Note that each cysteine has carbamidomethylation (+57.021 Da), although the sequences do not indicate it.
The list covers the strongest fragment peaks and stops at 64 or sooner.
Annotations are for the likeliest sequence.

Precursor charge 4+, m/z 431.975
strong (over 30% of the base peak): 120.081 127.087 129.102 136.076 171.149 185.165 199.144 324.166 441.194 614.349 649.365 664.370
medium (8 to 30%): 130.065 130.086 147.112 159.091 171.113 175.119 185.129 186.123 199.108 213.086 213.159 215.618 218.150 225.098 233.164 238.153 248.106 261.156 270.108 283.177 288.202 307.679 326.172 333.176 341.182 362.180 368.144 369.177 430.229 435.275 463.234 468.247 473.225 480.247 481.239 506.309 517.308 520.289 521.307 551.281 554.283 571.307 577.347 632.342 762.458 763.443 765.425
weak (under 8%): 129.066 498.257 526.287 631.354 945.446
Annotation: y1 = 147.11, y8 = 945.45, y8^2+ = 473.23, b2 = 225.10, b3 = 324.17, b5 = 520.29, y1-18 = 129.10, y1-17 = 130.09, immonium F = 120.08
Possible sequences:
1) SHVPVFITEQM(ox)VGHK, probability 90%
Molecular formula: C77H121N21O22S
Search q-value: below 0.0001
Neutral mass: 1723.871 Da
Order taken from the database: S1-H2, P4-V5, F6-I7, T8-H14

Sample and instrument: The sample: organism: Synechococcus; treatment: cyanophage infection. Protein cleavage by trypsin. Setup: Q Exactive, HCD.